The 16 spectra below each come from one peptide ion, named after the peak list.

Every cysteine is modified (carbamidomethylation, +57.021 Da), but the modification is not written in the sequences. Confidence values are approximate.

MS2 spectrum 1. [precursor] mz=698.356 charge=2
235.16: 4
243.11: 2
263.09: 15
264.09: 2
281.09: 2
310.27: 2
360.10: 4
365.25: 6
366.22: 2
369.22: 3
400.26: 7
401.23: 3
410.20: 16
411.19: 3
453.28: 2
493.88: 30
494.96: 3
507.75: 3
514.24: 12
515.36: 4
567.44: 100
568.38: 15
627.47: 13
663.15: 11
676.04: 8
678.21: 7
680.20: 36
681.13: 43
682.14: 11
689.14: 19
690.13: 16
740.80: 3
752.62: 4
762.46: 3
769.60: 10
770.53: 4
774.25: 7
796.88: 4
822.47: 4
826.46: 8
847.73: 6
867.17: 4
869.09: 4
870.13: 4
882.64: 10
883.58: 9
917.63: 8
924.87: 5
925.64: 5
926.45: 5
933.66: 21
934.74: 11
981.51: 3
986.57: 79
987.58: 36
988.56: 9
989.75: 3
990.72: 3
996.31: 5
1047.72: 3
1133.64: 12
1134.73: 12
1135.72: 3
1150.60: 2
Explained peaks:
| m/z | ion |
|---|---|
| 400.26 | y4 |
| 514.24 | y5 +N |
| 627.47 | y6 +I |
| 986.57 | y9 +PDF |
| 493.88 | y9++ |
| 1133.64 | y10 +F |
| 567.44 | y10++ |
| 263.09 | b2 +VY |
| 410.20 | b3 +F |
| 769.60 | b6 +PDF |
| 882.64 | b7 +I |
| 235.16 | a2 |
| 411.19 | b3 isotope |
| 515.36 | y5 isotope |
| 770.53 | b6 isotope |
| 987.58 | y9 isotope |
Peptide call: VYFPDFINPAGR (good) / VYFPDFLNPAGR (speculative)
These differ only by I and L, which have the same mass.

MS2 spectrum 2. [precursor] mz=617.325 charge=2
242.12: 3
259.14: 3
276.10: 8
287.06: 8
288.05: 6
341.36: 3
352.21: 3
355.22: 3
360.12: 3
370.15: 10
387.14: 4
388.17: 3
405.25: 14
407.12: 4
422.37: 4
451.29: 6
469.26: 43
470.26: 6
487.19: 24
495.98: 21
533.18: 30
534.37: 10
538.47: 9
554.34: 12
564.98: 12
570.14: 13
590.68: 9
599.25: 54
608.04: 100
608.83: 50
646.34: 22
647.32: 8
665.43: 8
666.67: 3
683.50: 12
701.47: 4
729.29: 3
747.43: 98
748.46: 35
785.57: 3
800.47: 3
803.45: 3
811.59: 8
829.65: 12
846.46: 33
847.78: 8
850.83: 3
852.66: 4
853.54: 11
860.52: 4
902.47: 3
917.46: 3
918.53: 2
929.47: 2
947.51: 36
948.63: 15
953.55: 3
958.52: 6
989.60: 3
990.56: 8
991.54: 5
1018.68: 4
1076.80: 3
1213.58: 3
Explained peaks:
| m/z | ion |
|---|---|
| 276.10 | y2 +TR |
| 405.25 | y3 +E |
| 533.18 | y4 +Q |
| 646.34 | y5 +I |
| 747.43 | y6 +T |
| 846.46 | y7 +V |
| 947.51 | y8 +T |
| 1018.68 | y9 +A |
| 538.47 | y10++ +G |
| 287.06 | b4 |
| 487.19 | b6 +TV |
| 701.47 | b8 +TI |
| 958.52 | b10 +QE |
| 387.14 | y3-H2O |
| 729.29 | y6-H2O |
| 929.47 | y8-H2O |
| 370.15 | b5-H2O |
| 469.26 | b6-H2O |
| 683.50 | b8-H2O |
| 360.12 | a5 |
| 608.04 | p-H2O++ |
| 534.37 | y4 isotope |
| 647.32 | y5 isotope |
| 748.46 | y6 isotope |
| 948.63 | y8 isotope |
Peptide call: ASGATVTIQETR (firm)

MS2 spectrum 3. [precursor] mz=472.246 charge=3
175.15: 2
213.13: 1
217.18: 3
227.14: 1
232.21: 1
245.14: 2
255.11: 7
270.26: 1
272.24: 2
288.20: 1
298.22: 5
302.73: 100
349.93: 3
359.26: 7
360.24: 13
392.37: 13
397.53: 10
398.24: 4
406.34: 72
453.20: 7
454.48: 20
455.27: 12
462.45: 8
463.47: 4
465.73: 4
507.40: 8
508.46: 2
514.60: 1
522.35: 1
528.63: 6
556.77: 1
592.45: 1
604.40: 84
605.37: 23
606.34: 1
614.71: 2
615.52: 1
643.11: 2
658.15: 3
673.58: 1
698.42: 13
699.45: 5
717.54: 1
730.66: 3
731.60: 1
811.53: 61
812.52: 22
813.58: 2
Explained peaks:
| m/z | ion |
|---|---|
| 360.24 | y4 |
| 507.40 | y5 +F |
| 604.40 | y6 +P |
| 302.73 | y6++ |
| 359.26 | y7++ +L |
| 698.42 | b6 |
| 349.93 | b6++ |
| 811.53 | b7 +L |
| 406.34 | b7++ |
| 528.63 | b9++ +PF |
| 397.53 | b7-H2O++ |
| 508.46 | y5 isotope |
| 605.37 | y6 isotope |
| 699.45 | b6 isotope |
| 812.52 | b7 isotope |
Peptide call: GHNFELLPFGAGR (firm)

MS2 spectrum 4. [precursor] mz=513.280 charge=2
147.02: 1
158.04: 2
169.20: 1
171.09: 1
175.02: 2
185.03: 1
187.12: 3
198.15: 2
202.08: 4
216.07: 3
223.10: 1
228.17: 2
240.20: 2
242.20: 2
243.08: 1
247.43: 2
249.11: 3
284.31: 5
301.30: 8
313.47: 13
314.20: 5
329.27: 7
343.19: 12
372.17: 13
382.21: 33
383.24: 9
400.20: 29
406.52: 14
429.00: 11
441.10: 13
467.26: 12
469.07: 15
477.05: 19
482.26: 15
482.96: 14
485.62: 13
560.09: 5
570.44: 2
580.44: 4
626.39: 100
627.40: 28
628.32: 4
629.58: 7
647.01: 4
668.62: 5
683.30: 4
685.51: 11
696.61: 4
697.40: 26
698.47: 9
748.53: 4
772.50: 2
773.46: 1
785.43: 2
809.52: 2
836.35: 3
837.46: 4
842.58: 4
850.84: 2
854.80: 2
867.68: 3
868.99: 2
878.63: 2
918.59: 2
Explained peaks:
| m/z | ion |
|---|---|
| 343.19 | y3 +PAR |
| 626.39 | y5 +PW |
| 697.40 | y6 +A |
| 216.07 | b3 +GTG |
| 329.27 | b4 +L |
| 400.20 | b5 +A |
| 683.30 | b7 +PW |
| 158.04 | y1-NH3 |
| 228.17 | y2-H2O |
| 198.15 | b3-H2O |
| 382.21 | b5-H2O |
| 301.30 | a4 |
| 383.24 | b5-H2O isotope |
| 627.40 | y5 isotope |
| 698.47 | y6 isotope |
Peptide call: GTGLAPWPAR (firm)

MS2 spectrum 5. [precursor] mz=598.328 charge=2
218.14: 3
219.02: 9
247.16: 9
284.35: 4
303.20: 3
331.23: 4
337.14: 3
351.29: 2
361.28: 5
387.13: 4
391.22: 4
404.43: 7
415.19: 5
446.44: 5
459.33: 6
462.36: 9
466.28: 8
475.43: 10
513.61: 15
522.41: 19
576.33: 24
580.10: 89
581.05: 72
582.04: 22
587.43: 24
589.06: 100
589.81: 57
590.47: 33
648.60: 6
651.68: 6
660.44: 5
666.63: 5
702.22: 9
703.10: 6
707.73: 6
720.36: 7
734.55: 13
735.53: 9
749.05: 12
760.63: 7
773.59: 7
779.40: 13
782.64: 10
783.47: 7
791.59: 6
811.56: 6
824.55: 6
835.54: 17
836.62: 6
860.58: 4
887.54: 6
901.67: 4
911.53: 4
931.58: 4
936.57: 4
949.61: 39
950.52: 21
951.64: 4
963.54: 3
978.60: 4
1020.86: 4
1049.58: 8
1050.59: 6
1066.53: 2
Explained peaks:
| m/z | ion |
|---|---|
| 218.14 | y2 +AK |
| 331.23 | y3 +I |
| 459.33 | y4 +Q |
| 587.43 | y5 +Q |
| 734.55 | y6 +F |
| 835.54 | y7 +T |
| 949.61 | y8 +N |
| 475.43 | y8++ |
| 247.16 | b2 +VF |
| 361.28 | b3 +N |
| 462.36 | b4 +T |
| 978.60 | b8 |
| 1049.58 | b9 +A |
| 931.58 | y8-H2O |
| 720.36 | b6-NH3 |
| 589.06 | p-H2O++ |
| 836.62 | y7 isotope |
| 950.52 | y8 isotope |
| 1050.59 | b9 isotope |
Peptide call: VFNTFQQIAK (firm)

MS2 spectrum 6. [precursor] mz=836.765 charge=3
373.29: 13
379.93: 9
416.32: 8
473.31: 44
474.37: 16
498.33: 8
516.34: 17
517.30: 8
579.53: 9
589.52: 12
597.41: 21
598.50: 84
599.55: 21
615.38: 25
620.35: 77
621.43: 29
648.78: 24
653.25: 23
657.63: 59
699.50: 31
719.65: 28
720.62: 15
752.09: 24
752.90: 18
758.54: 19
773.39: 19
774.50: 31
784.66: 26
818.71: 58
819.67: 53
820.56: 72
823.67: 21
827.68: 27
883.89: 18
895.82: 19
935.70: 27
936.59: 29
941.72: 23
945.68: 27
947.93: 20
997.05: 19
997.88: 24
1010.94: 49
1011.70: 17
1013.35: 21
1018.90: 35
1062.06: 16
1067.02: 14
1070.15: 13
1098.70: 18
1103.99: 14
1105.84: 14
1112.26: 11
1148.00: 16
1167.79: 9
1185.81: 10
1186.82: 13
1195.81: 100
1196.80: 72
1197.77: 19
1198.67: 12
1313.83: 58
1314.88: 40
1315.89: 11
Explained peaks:
| m/z | ion |
|---|---|
| 416.32 | y3 +LQR |
| 473.31 | y4 +G |
| 620.35 | y5 +F |
| 719.65 | y6 +V |
| 935.70 | y8 +SE |
| 1098.70 | y9 +Y |
| 1195.81 | y10 +P |
| 598.50 | y10++ |
| 784.66 | y13++ +PFQ |
| 883.89 | y15++ +PT |
| 947.93 | y16++ +K |
| 997.05 | y17++ +V |
| 1112.26 | y19++ +TE |
| 1148.00 | y20++ +A |
| 516.34 | b5 |
| 615.38 | b6 +V |
| 941.72 | b9 +KPT |
| 1185.81 | b11 +PF |
| 1313.83 | b12 +Q |
| 657.63 | b12++ |
| 895.82 | b16++ |
| 1018.90 | b18++ +VF |
| 498.33 | b5-H2O |
| 597.41 | b6-H2O |
| 1167.79 | b21++ or b11-H2O |
| 474.37 | y4 isotope |
| 517.30 | b5 isotope |
| 621.43 | y5 isotope |
| 720.62 | y6 isotope |
| 1196.80 | y10 isotope |
| 1314.88 | b12 isotope |
Peptide call: VDATEVKPTPFQPYSEVFGLQR (firm)

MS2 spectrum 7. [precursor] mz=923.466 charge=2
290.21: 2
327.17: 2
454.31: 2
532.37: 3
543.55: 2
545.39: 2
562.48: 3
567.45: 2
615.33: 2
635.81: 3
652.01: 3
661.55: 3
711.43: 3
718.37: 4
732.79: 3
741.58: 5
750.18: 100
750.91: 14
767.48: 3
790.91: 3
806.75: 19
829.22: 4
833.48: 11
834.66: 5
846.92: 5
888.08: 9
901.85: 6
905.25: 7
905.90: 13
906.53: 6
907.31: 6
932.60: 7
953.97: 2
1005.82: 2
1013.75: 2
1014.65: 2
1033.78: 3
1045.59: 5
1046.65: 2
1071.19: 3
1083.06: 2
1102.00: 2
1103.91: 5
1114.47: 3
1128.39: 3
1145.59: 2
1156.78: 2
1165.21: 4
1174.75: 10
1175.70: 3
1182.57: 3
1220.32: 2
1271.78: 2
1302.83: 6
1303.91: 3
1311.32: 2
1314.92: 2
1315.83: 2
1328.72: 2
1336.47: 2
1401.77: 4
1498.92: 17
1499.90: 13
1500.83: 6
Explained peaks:
| m/z | ion |
|---|---|
| 290.21 | y2 +DR |
| 532.37 | y4 +EI |
| 661.55 | y5 +E |
| 718.37 | y6 +G |
| 833.48 | y7 +D |
| 932.60 | y8 +V |
| 1045.59 | y9 +I |
| 1174.75 | y10 +E |
| 1302.83 | y11 +Q |
| 652.01 | y11++ |
| 1401.77 | y12 +V |
| 1498.92 | y13 +P |
| 750.18 | y13++ |
| 806.75 | y14++ +I |
| 888.08 | y15++ +Y |
| 1013.75 | b9 |
| 1314.92 | b12 +DGE |
| 1156.78 | y10-H2O |
| 834.66 | y7 isotope |
| 1014.65 | b9 isotope |
| 1046.65 | y9 isotope |
| 1175.70 | y10 isotope |
| 1303.91 | y11 isotope |
| 1315.83 | b12 isotope |
| 1499.90 | y13 isotope |
Peptide call: AYIPVQEIVDGEEIDR (firm)

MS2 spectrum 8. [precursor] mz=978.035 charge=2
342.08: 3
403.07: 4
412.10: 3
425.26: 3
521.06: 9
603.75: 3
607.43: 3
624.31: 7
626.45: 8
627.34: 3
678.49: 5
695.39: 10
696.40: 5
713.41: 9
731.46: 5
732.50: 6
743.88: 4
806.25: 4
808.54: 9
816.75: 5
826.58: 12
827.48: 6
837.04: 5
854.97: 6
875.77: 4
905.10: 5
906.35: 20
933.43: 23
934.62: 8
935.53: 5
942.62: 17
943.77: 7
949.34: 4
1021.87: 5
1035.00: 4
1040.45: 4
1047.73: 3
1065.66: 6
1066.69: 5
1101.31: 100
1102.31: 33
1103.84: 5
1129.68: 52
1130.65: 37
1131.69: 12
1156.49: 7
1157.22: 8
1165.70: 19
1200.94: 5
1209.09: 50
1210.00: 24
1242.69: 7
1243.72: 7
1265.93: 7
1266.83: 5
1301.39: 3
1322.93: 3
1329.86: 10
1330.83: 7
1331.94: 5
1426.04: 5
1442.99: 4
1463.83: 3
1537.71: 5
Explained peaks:
| m/z | ion |
|---|---|
| 521.06 | y4 |
| 933.43 | y9 |
| 1129.68 | y11 +PV |
| 1242.69 | y12 +L |
| 1329.86 | y13 +S |
| 1442.99 | y14 +L |
| 626.45 | b7 |
| 713.41 | b8 +S |
| 826.58 | b9 +L |
| 731.46 | y7-NH3 |
| 695.39 | b8-H2O |
| 808.54 | b9-H2O |
| 627.34 | b7 isotope |
| 696.40 | b8-H2O isotope |
| 827.48 | b9 isotope |
| 934.62 | y9 isotope |
| 1130.65 | y11 isotope |
| 1243.72 | y12 isotope |
| 1330.83 | y13 isotope |
Peptide call: GEVVGALSLPVGQGAVM(ox)LNK (good)

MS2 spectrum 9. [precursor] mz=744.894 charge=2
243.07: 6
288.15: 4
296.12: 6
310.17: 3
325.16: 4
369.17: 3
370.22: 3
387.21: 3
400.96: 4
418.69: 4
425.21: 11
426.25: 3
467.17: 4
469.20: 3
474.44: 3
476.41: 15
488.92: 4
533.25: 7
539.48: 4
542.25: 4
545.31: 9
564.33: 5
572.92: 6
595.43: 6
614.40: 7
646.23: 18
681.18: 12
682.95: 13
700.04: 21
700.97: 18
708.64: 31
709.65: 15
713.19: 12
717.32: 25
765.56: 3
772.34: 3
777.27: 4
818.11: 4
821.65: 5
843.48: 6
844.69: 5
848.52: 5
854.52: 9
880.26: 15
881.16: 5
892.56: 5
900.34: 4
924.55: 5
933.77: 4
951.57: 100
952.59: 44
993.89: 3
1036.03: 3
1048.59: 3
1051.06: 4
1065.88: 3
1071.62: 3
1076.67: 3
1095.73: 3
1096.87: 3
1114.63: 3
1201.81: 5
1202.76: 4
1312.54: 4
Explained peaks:
| m/z | ion |
|---|---|
| 288.15 | y2 +LR |
| 474.44 | y4 +GE |
| 545.31 | y5 +A |
| 646.23 | y6 +T |
| 717.32 | y7 +A |
| 854.52 | y8 +H |
| 951.57 | y9 +P |
| 476.41 | y9++ |
| 296.12 | b3 +(pyro)-QAL |
| 425.21 | b4 +E |
| 772.34 | b7 +IPH |
| 843.48 | b8 +A |
| 426.25 | b4 isotope |
| 952.59 | y9 isotope |
Peptide call: (pyro)-QALEIPHATAGELR (firm)

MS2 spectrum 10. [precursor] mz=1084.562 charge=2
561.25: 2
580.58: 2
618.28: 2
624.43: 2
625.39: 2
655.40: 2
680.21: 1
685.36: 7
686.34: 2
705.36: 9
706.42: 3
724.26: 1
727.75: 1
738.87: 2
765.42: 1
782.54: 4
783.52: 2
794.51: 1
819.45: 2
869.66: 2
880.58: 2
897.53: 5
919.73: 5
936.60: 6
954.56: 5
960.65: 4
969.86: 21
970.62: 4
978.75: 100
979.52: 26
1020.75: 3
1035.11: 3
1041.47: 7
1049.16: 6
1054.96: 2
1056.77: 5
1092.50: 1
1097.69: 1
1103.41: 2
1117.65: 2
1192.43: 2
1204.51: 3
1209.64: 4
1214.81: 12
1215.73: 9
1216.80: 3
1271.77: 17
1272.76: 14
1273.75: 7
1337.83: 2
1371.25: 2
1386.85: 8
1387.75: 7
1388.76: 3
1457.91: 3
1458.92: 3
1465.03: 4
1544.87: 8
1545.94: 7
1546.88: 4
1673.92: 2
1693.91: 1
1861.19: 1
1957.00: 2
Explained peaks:
| m/z | ion |
|---|---|
| 705.36 | y7 |
| 919.73 | y9 +TL |
| 1020.75 | y10 +T |
| 1117.65 | y11 +P |
| 1214.81 | y12 +P |
| 1271.77 | y13 +G |
| 1386.85 | y14 +D |
| 1457.91 | y15 +A |
| 1544.87 | y16 +S |
| 978.75 | y21++ |
| 1035.11 | y22++ +L |
| 624.43 | b7 |
| 782.54 | b9 +SA |
| 897.53 | b10 +D |
| 954.56 | b11 +G |
| 969.86 | y21-H2O++ |
| 936.60 | b11-H2O |
| 706.42 | y7 isotope |
| 783.52 | b9 isotope |
| 1215.73 | y12 isotope |
| 1272.76 | y13 isotope |
| 1387.75 | y14 isotope |
| 1458.92 | y15 isotope |
| 1545.94 | y16 isotope |
Peptide call: VLPSGGISADGPPTTLSGTGIDR (firm)

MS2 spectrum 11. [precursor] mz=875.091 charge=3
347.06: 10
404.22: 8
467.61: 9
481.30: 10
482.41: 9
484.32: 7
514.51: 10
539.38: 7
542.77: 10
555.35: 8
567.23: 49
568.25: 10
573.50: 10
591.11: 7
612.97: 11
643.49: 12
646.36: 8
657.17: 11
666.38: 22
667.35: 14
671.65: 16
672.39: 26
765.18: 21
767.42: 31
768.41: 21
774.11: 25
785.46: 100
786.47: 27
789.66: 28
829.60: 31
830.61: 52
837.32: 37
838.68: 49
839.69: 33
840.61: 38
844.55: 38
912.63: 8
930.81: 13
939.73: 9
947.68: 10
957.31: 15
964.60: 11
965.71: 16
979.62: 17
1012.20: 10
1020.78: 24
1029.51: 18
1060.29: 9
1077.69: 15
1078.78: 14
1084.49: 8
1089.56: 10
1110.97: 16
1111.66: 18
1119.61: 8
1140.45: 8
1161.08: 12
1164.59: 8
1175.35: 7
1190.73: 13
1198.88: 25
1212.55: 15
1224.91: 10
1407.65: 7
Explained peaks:
| m/z | ion |
|---|---|
| 347.06 | y3 +GDR |
| 404.22 | y4 +G |
| 567.23 | y5 +Y |
| 666.38 | y6 +V |
| 514.51 | y9++ +M(ox)DV |
| 1084.49 | y10 +G |
| 542.77 | y10++ |
| 643.49 | y12++ +SN |
| 774.11 | y14++ +FN |
| 830.61 | y15++ +L |
| 1198.88 | y23++ |
| 964.60 | b10 |
| 1077.69 | b11 +L |
| 539.38 | b11++ |
| 612.97 | b12++ +F |
| 979.62 | b19++ |
| 1029.51 | b20++ +V |
| 1110.97 | b21++ +Y |
| 1407.65 | b14-H2O |
| 1224.91 | b24++ or b12 |
| 568.25 | y5 isotope |
Peptide call: VQAGTTHGVLLFNSNGM(ox)DVVYGGDR (firm)

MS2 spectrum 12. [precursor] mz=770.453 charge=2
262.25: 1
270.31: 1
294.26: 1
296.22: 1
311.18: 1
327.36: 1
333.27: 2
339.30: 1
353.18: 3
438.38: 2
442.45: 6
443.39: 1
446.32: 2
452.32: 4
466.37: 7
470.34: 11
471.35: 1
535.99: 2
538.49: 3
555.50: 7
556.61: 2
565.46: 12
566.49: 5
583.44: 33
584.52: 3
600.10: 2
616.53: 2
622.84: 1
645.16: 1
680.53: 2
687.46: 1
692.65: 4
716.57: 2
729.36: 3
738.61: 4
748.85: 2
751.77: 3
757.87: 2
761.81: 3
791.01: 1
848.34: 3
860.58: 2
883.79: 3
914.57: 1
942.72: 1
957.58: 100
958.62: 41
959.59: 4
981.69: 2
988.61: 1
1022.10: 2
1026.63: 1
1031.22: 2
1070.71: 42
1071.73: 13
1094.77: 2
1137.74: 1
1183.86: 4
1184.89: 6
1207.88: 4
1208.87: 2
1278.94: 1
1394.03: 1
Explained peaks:
| m/z | ion |
|---|---|
| 262.25 | y2 +DK |
| 333.27 | y3 +A |
| 446.32 | y4 +I |
| 860.58 | y8 |
| 957.58 | y9 +P |
| 1070.71 | y10 +L |
| 1183.86 | y11 +L |
| 692.65 | y13++ +SL |
| 470.34 | b5 |
| 583.44 | b6 +L |
| 680.53 | b7 +P |
| 1094.77 | b11 |
| 1207.88 | b12 +I |
| 452.32 | b5-H2O |
| 565.46 | b6-H2O |
| 442.45 | a5 |
| 555.50 | a6 |
| 471.35 | b5 isotope |
| 566.49 | b6-H2O isotope |
| 584.52 | b6 isotope |
| 958.62 | y9 isotope |
| 1071.73 | y10 isotope |
| 1208.87 | b12 isotope |
Peptide call: GVSLLLPSDVIIADK (firm)

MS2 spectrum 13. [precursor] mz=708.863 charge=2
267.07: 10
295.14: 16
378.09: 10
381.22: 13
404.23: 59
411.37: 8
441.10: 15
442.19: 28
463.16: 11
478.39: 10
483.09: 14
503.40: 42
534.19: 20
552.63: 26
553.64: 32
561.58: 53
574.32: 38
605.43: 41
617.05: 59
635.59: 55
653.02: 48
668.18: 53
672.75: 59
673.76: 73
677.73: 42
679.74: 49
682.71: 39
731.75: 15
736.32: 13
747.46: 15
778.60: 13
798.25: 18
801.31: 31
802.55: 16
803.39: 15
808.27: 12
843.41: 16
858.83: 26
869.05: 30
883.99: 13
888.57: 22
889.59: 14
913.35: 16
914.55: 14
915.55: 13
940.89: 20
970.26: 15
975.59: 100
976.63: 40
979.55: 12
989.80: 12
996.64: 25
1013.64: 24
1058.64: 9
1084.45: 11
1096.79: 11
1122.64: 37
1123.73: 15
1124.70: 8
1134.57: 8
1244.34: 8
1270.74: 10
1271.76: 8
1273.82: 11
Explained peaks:
| m/z | ion |
|---|---|
| 404.23 | y4 |
| 503.40 | y5 +V |
| 574.32 | y6 +A |
| 801.31 | y8 +NL |
| 888.57 | y9 +S |
| 975.59 | y10 +S |
| 1122.64 | y11 +M(ox) |
| 635.59 | y12++ +F |
| 295.14 | b2 +FF |
| 442.19 | b3 +M(ox) |
| 843.41 | b7 |
| 1013.64 | b9 +AV |
| 1270.74 | b12 +SGL |
| 267.07 | a2 |
| 889.59 | y9 isotope |
| 976.63 | y10 isotope |
| 1123.73 | y11 isotope |
| 1271.76 | b12 isotope |
Peptide call: FFM(ox)SSNLAVSGLK (firm)

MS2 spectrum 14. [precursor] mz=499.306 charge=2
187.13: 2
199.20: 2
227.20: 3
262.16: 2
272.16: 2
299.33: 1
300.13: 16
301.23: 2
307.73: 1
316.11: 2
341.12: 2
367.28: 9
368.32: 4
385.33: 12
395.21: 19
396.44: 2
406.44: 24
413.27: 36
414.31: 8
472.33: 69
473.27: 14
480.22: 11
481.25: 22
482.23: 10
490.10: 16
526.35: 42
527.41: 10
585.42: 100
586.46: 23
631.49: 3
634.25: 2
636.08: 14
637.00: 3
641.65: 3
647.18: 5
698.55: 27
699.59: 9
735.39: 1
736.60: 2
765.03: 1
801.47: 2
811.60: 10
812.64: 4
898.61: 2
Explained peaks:
| m/z | ion |
|---|---|
| 262.16 | y2 +SR |
| 472.33 | y4 +PI |
| 585.42 | y5 +L |
| 698.55 | y6 +I |
| 811.60 | y7 +L |
| 406.44 | y7++ |
| 187.13 | b2 +AD |
| 300.13 | b3 +L |
| 413.27 | b4 +I |
| 526.35 | b5 +L |
| 395.21 | b4-H2O |
| 272.16 | a3 |
| 385.33 | a4 |
| 490.10 | p-H2O++ |
| 414.31 | b4 isotope |
| 473.27 | y4 isotope |
| 527.41 | b5 isotope |
| 586.46 | y5 isotope |
| 699.59 | y6 isotope |
| 812.64 | y7 isotope |
Peptide call: ADLILPISR (firm)

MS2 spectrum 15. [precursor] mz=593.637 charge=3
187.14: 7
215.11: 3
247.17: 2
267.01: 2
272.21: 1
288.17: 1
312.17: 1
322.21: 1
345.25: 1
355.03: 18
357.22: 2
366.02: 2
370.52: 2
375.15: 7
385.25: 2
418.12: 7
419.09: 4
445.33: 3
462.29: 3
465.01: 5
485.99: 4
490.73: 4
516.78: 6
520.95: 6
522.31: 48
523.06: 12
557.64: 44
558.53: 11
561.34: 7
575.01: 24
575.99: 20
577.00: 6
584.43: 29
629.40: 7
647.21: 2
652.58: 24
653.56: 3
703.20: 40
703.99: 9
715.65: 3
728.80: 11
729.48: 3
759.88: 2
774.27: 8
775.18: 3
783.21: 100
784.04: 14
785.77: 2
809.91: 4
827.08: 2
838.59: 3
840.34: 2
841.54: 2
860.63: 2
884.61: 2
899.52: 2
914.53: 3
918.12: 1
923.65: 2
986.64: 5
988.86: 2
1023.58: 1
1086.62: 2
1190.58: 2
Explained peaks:
| m/z | ion |
|---|---|
| 445.33 | y4 |
| 629.40 | y6 +AL |
| 652.58 | y12++ |
| 703.20 | y13++ +T |
| 783.21 | y14++ +C |
| 522.31 | y14+++ |
| 215.11 | b2 +DV |
| 375.15 | b3 +C |
| 187.14 | a2 |
| 774.27 | y14-H2O++ or y14-NH3++ |
Peptide call: DVCTPAHQQLALQAAR (good)

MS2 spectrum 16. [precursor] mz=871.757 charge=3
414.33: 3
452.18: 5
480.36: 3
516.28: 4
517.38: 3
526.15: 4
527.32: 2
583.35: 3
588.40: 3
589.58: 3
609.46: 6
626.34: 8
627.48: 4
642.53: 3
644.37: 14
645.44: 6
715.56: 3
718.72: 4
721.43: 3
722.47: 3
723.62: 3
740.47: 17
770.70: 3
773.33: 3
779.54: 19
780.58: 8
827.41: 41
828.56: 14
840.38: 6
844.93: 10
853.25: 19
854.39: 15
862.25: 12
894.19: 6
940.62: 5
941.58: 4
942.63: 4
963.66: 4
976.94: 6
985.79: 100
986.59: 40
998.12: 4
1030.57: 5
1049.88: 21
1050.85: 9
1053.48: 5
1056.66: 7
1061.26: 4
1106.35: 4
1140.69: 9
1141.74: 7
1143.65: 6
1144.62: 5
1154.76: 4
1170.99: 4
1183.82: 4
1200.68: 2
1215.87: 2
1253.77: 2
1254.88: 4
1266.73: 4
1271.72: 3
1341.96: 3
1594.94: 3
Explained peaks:
| m/z | ion |
|---|---|
| 583.35 | y5 |
| 827.41 | y7 +PF |
| 414.33 | y7++ |
| 940.62 | y8 +I |
| 722.47 | y12++ |
| 779.54 | y13++ +N |
| 985.79 | y16++ +PEW |
| 1049.88 | y17++ +Q |
| 1106.35 | y18++ +I |
| 516.28 | b5 |
| 644.37 | b6 +Q |
| 1056.66 | b9 +PEW |
| 894.19 | b15++ |
| 626.34 | b6-H2O |
| 853.25 | b8-NH3 |
| 627.48 | b6-H2O isotope |
| 645.44 | b6 isotope |
| 828.56 | y7 isotope |
Peptide call: SSVEIQPEWNM(ox)LDQIPFSTFTK (good)

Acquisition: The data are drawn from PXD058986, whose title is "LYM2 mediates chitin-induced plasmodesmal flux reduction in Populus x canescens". Source organism: Populus tremula x Populus alba. The study asks whether poplar LYM2 paralogs and PcLYM2-2 splice variants are made as proteins and bind chitin. Leaf protein extracts of soil-grown grey poplar were enriched on chitin magnetic beads, and the pull-downs were separated by SDS-PAGE, digested in-gel and analysed by LC-MS/MS; there is no control group. Digested with trypsin. Measurements were performed with LTQ Orbitrap Velos as the instrument. MS2 resolution: low (0.5 m/z tolerance).